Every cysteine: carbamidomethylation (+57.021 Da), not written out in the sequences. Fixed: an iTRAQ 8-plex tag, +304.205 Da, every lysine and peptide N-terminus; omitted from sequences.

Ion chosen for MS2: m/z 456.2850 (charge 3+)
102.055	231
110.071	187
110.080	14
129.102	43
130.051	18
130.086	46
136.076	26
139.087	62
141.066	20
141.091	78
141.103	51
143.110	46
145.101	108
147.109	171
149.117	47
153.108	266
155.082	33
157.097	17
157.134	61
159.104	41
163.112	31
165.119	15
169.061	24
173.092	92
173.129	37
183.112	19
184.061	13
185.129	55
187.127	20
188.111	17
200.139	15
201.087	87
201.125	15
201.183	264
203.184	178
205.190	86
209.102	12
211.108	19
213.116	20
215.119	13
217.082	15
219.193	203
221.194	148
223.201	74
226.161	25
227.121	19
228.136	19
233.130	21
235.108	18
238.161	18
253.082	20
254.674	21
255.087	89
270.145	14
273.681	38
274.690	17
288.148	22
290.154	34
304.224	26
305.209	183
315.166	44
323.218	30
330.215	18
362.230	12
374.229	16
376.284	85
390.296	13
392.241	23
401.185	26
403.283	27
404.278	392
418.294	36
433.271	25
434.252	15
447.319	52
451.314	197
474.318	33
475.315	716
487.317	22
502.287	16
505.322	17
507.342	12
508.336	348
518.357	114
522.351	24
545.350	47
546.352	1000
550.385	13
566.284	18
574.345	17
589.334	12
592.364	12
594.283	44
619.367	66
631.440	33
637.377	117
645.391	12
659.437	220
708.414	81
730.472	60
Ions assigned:
immonium E 102.055
internal-AL-CO 157.134
internal-AE-CO 173.092
internal-AL 185.129
internal-AE 201.087
y1²⁺ 226.161
y2²⁺ 254.674
cleaved tag 305.209
a1 376.284
b1 404.278
a2 447.319
y1 451.314
b2 475.315
y2 508.336
a3 518.357
b3 546.352
y3-H2O 619.367
a4 631.440
y3 637.377
b4 659.437
y4 708.414
b5 730.472
Sequence: VAALAEGK
Probability: 0.99
Mods: only the fixed ones; Chemical formula: C47[13C]14H107N15[15N]2O17; Monoisotopic mass: 1365.8441 Da; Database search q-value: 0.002; Neutral mass: 1365.833 Da; Residues whose order the peaks leave open: none

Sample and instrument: Taxon: Capra hircus. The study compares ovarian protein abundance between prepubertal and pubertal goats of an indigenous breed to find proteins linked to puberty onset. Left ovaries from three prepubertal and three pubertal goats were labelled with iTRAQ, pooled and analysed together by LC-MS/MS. Sample conditions: strain: Anhui white goat; material: ovary; itraq mix: prepubertal and pubertal ovaries. Cleavage enzyme: trypsin. The peptides were measured on Q Exactive HF.